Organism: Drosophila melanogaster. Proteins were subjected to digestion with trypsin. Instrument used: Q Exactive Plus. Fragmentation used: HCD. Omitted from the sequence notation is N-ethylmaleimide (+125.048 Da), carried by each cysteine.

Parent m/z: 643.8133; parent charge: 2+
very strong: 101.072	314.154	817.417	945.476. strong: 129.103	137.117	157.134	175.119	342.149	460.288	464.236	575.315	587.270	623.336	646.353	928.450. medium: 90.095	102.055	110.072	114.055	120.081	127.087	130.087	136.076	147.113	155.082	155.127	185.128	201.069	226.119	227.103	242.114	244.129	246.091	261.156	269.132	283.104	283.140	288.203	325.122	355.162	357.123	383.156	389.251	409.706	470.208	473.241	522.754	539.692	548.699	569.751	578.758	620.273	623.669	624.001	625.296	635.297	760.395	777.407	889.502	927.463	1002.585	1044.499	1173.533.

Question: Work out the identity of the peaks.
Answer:
ion	m/z
imm. Q	101.07
y1	175.12
y2	288.20
a2	314.15
b2	342.15
internal CQ	357.12
y3	389.25
y4	460.29
y9-H2O^2	464.24
b3	470.21
y9^2	473.24
y5	575.32
y10-NH3^2	578.76
y10^2	587.27
p-NH3^2	635.30
y6	646.35
y7	760.40
y8	817.42
y9-H2O	927.46
y9-NH3	928.45
y9	945.48
y10	1173.53

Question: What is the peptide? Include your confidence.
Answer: LCQGNADATIR (confidence 99%)